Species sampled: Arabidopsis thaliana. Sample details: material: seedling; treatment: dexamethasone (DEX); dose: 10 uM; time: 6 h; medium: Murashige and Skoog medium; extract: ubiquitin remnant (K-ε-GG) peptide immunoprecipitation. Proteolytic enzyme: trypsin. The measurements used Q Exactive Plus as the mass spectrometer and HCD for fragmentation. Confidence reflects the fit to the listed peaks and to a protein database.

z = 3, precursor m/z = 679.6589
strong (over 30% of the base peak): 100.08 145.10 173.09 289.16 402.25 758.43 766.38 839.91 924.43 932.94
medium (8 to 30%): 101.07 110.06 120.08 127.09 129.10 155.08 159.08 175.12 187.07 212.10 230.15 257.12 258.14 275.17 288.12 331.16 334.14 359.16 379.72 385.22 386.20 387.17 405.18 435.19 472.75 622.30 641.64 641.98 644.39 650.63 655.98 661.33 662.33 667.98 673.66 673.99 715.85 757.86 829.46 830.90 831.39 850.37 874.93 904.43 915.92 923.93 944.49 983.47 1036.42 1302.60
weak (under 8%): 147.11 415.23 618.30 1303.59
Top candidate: ATGEFTKDENDANK(gg)LNR, 99%
Mods: a diglycine remnant of ubiquitin on K14
Monoisotopic mass: 2035.9559 Da
Precursor mass error: -0.5 ppm
Explained intensity: 74%
Ion assignments: 175.12 is y1; 289.16 is y2; 402.25 is y3; 644.39 is y4; 758.43 is y5; 379.72 is y5^2+; 829.46 is y6; 415.23 is y6^2+; 944.49 is y7; 472.75 is y7^2+; 1302.60 is y10; 715.85 is y11^2+; 766.38 is y12^2+; 839.91 is y13^2+; 904.43 is y14^2+; 932.94 is y15^2+; 622.30 is y15^3+; 983.47 is y16^2+; 655.98 is y16^3+; 173.09 is b2; 359.16 is b4; 385.22 is y3-17; 757.86 is y12-17^2+; 830.90 is y13-18^2+; 831.39 is y13-17^2+; 923.93 is y15-18^2+; 924.43 is y15-17^2+; 155.08 is b2-18; 212.10 is b3-18; 145.10 is a2; 331.16 is a4; 673.66 is p-18^3+; 673.99 is p-17^3+; 159.08 is int TG; 187.07 is int GE; 230.15 is int TK; 288.12 is int TGE; 334.14 is int GEF; 435.19 is int TGEF; 120.08 is immonium F